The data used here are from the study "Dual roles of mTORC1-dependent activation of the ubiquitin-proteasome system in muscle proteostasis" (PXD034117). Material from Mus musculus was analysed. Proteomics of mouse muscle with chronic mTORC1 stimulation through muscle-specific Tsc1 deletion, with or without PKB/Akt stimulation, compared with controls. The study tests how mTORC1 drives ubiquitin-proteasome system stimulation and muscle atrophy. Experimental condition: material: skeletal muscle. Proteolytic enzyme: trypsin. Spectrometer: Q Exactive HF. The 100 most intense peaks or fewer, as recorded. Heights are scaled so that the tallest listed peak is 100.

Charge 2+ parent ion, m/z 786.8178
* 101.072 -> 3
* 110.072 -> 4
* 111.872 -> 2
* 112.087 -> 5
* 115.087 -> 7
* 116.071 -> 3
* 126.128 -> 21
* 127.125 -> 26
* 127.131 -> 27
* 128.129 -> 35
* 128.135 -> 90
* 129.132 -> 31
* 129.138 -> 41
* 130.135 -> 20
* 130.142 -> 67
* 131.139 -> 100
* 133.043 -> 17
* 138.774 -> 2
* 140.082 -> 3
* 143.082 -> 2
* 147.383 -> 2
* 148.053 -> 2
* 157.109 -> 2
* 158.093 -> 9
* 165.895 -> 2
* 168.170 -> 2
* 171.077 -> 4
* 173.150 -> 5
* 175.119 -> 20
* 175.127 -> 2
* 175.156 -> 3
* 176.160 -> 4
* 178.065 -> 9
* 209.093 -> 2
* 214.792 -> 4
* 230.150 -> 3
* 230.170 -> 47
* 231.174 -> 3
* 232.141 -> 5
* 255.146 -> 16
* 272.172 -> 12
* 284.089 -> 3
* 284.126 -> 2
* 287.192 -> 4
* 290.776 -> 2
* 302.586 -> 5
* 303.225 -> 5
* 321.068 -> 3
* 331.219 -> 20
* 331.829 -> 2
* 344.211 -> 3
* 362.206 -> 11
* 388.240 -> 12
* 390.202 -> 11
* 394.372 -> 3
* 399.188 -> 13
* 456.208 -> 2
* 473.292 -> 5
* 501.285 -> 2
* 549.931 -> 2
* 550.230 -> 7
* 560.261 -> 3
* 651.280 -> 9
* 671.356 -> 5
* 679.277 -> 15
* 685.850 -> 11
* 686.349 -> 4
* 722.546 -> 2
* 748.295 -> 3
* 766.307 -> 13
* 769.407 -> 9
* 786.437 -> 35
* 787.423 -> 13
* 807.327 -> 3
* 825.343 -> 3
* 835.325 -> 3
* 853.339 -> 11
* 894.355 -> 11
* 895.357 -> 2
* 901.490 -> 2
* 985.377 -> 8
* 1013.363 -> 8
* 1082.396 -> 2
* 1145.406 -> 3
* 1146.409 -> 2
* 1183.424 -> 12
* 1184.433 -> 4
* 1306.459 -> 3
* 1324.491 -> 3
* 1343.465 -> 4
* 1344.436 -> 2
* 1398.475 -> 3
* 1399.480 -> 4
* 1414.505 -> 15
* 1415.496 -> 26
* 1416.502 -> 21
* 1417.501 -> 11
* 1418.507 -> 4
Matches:
* (+229.16)-C(+57.02)C(+57.02)ESSC(+57.02)C(+57.02)QPR (99%)
PTMs: a TMT 6/10/11-plex tag on the N-terminus, carbamidomethylation on C1, carbamidomethylation on C2, carbamidomethylation on C6 and carbamidomethylation on C7 | Theoretical neutral mass: 1571.6152 Da | Matched intensity: 68% | Cleavages seen: 8 of 9 | Protein's organism: Mus musculus | Neutral mass: 1571.621 Da | Stretches of unproven order: C7-Q8
Fragment ions: 131.139 is reporter; 128.135 is reporter; 130.142 is reporter; 230.170 is cleaved tag; 129.138 is reporter; 128.129 is reporter; 129.132 is reporter; 127.131 is reporter; 127.125 is reporter; 126.128 is reporter; 175.119 is y1; 130.135 is reporter; 133.043 is C(cam) immonium; 255.146 is y2-NH3; 679.277 is b3; 766.307 is b4; 1183.424 is y9; 272.172 is y2; 853.339 is b5; 362.206 is a1; 390.202 is b1; 894.355 is y7; 651.280 is a3; 158.093 is y1-NH3; 985.377 is a6; 1013.363 is b6; 550.230 is b2; 112.087 is R-NH3 immonium; 1184.433 is y9 13C; 101.072 is Q immonium; 231.174 is cleaved tag 13C; 825.343 is a5; 835.325 is b5-H2O; 807.327 is y6; 748.295 is b4-H2O; 560.261 is y4; 895.357 is y7 13C; 157.109 is y1-H2O